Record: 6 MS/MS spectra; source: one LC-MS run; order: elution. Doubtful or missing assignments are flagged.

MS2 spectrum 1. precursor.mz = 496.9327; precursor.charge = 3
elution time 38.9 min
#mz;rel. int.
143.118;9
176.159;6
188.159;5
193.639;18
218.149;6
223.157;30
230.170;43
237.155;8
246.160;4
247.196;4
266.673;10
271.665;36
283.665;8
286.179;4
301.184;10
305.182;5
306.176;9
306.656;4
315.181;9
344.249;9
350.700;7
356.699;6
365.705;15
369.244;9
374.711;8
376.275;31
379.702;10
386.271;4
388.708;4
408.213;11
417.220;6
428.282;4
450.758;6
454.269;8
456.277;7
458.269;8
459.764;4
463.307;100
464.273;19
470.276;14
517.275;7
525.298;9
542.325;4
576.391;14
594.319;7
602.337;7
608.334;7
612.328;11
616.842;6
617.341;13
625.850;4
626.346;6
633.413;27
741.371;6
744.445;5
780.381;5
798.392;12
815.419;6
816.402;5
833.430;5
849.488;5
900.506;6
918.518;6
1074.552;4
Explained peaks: 376.275 = y1; 463.307 = y2; 576.391 = y3; 633.413 = y4; 849.488 = y6; 386.271 = b1; 193.639 = b1(2+); 237.155 = b2(2+); 744.445 = y5-18; 456.277 = b2-17; 542.325 = b3-98; 271.665 = b3-98(2+); 315.181 = b4-98(2+); 379.702 = b5-98(2+); 815.419 = b6-98; 408.213 = b6-98(2+); 464.273 = p-98(3+); 230.170 = whole tag
Top hit: [+229.1629]-RSS[+79.9663]SEGLSK[+229.1629] (confidence 98%)
Mods: a TMT 6/10/11-plex tag on the N-terminus, phosphorylation on S3 and a TMT 6/10/11-plex tag on K9 | Residues the ladder does not order: S4-E5

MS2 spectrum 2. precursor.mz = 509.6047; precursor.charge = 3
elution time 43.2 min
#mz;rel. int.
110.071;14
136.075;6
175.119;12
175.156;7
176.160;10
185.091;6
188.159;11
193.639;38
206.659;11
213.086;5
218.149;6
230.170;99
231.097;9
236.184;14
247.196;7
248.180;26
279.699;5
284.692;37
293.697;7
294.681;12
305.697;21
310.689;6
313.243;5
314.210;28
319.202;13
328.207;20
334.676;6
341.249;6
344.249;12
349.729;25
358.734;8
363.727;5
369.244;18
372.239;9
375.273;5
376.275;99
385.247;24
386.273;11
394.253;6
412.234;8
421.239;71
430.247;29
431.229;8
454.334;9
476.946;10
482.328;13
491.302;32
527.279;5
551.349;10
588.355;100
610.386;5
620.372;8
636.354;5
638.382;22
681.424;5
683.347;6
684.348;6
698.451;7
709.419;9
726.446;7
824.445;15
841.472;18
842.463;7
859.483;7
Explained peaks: 376.275 = y1; 491.302 = y2; 588.355 = y3; 294.681 = y3(2+); 431.229 = y6(2+); 386.273 = b1; 193.639 = b1(2+); 482.328 = b2-17; 284.692 = b3-98(2+); 328.207 = b4-98(2+); 726.446 = b5-98; 363.727 = b5-98(2+); 841.472 = b6-98; 421.239 = b6-98(2+); 527.279 = b8-98(2+); 476.946 = p-98(3+); 185.091 = internal DP-28; 213.086 = internal DP; 230.170 = whole tag
Top hit: [+229.1629]-RIS[+79.9663]SADPDK[+229.1629] (confidence 85%) or [+229.1629]-RISS[+79.9663]ADPDK[+229.1629] (confidence 15%)
The site of the modification is ambiguous.
Mods: a TMT 6/10/11-plex tag on the N-terminus, phosphorylation on S3 and a TMT 6/10/11-plex tag on K9 | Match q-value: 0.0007 | Residues the ladder does not order: I2-S3, S4-D6

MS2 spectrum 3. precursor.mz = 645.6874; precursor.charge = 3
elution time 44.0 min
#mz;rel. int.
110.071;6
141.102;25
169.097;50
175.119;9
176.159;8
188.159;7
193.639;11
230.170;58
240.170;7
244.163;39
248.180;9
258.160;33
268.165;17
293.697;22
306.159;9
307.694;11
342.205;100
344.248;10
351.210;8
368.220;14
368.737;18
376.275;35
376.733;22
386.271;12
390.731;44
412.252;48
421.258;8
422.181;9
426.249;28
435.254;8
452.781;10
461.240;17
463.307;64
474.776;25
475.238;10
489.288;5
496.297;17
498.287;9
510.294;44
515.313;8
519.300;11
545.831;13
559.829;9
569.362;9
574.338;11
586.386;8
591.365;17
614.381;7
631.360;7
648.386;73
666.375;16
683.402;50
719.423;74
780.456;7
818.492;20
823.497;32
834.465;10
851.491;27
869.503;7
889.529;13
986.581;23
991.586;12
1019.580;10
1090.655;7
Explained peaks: 376.275 = y1; 463.307 = y2; 591.365 = y3; 648.386 = y4; 719.423 = y5; 818.492 = y6; 889.529 = y7; 986.581 = y8; 386.271 = b1; 193.639 = b1(2+); 515.313 = b2; 258.160 = b2(2+); 614.381 = b3; 307.694 = b3(2+); 475.238 = b6(2+); 574.338 = y3-17; 631.360 = y4-17; 351.210 = y5-18(2+); 498.287 = b2-17; 683.402 = b4-98; 342.205 = b4-98(2+); 780.456 = b5-98; 390.731 = b5-98(2+); 851.491 = b6-98; 426.249 = b6-98(2+); 474.776 = b7-98(2+); 1019.580 = b8-98; 510.294 = b8-98(2+); 559.829 = b9-98(2+); 586.386 = a3; 141.102 = internal PA-28; 169.097 = internal PA; 268.165 = internal PAV; 230.170 = whole tag
Top hit: [+229.1629]-REVS[+79.9663]PAPAVAGQSK[+229.1629] (confidence 99%)
Mods: a TMT 6/10/11-plex tag on the N-terminus, phosphorylation on S4 and a TMT 6/10/11-plex tag on K14 | Residues the ladder does not order: S4-A6

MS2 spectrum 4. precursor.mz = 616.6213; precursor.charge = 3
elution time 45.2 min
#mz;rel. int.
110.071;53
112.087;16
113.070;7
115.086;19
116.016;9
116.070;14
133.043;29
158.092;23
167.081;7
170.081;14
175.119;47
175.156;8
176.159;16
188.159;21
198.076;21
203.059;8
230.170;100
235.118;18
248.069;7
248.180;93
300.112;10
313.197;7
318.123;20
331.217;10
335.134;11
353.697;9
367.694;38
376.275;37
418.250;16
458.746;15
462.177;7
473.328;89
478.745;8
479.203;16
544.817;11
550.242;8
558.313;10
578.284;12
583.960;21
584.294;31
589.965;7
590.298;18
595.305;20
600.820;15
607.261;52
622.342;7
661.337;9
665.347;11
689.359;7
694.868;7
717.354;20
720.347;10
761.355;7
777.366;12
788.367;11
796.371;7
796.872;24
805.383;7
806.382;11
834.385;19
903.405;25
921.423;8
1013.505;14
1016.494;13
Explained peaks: 175.119 = y1; 479.203 = y4; 550.242 = y5; 607.261 = y6; 720.347 = y7; 777.366 = y8; 834.385 = y9; 331.217 = b1; 418.250 = b2; 578.284 = b3; 367.694 = b4(2+); 158.092 = y1-17; 318.123 = y2-17; 462.177 = y4-17; 903.405 = y10-98; 1016.494 = y11-98; 717.354 = b4-17; 458.746 = b6-98(2+); 600.820 = b10-98(2+); 583.960 = p-98(3+); 112.087 = Imm-R-17; 133.043 = Imm-C(cam); 230.170 = whole tag; 584.294 = p-98(3+) 13C
Top hit: [+229.1629]-TSC[+57.0215]RLS[+79.9663]GGLGAGSC[+57.0215]R (confidence 99%)
Mods: a TMT 6/10/11-plex tag on the N-terminus, carbamidomethylation on C3, phosphorylation on S6 and carbamidomethylation on C14 | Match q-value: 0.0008 | Residues the ladder does not order: L5-S6, G12-C14

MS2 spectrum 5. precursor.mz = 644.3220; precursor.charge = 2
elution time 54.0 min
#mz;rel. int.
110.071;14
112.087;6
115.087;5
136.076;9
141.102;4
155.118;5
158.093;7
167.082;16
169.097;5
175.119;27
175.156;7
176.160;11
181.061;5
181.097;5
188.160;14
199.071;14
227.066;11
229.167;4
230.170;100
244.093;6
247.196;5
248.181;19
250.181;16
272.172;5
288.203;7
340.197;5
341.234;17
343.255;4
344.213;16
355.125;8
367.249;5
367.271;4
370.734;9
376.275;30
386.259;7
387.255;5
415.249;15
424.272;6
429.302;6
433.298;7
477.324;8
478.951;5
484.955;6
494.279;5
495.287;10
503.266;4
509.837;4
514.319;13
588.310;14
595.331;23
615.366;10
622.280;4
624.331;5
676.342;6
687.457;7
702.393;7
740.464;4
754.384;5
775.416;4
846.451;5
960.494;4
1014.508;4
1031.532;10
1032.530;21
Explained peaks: 175.119 = y1; 288.203 = y2; 344.213 = b1; 415.249 = b2; 514.319 = b3; 615.366 = b4; 702.393 = b5; 158.093 = y1-17; 676.342 = y6-98; 775.416 = y7-98; 846.451 = y8-98; 387.255 = a2; 595.331 = p-98(2+); 112.087 = Imm-R-17; 230.170 = whole tag
Top hit: [+229.1629]-NAVTSMS[+79.9663]IR (confidence 70%) or [+229.1629]-NAVTS[+79.9663]MSIR (confidence 25%)
The site of the modification is ambiguous.

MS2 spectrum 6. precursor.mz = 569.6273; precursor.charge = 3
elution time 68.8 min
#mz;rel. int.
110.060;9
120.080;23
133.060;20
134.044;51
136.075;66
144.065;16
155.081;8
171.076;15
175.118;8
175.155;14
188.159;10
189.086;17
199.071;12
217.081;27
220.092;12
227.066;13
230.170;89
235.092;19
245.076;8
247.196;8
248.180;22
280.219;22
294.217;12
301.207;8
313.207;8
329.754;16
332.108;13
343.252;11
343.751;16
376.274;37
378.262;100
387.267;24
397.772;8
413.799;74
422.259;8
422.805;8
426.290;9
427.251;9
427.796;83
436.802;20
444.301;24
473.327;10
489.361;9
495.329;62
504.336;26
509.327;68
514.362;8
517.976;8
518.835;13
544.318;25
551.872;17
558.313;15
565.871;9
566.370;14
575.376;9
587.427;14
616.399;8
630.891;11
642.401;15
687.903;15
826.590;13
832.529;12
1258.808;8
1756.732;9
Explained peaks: 134.044 = y1; 235.092 = y2; 587.427 = b1; 294.217 = b1(2+); 343.751 = b2(2+); 427.251 = b3(2+); 558.313 = b5(2+); 217.081 = y2-18; 332.108 = y3-18; 378.262 = b3-98(2+); 427.796 = b4-98(2+); 509.327 = b5-98(2+); 565.871 = b6-98(2+); 687.903 = b8-98(2+); 136.075 = Imm-Y; 230.170 = whole tag
Top hit: [+229.1629]-K[+229.1629]VS[+79.9663]VYLEDTD (confidence 99%)
Mods: a TMT 6/10/11-plex tag on the N-terminus, a TMT 6/10/11-plex tag on K1 and phosphorylation on S3 | Residues the ladder does not order: V4-Y5, L6-D8

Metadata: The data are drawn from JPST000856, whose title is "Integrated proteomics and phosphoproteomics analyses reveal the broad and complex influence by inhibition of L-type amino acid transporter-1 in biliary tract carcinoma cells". The specimen is from Homo sapiens. Sample details: strain: KKU-213; material: biliary tract cancer cells; extract: IMAC phosphopeptide enrichment. Proteolytic enzyme: trypsin. Mass spectrometer used: Q Exactive.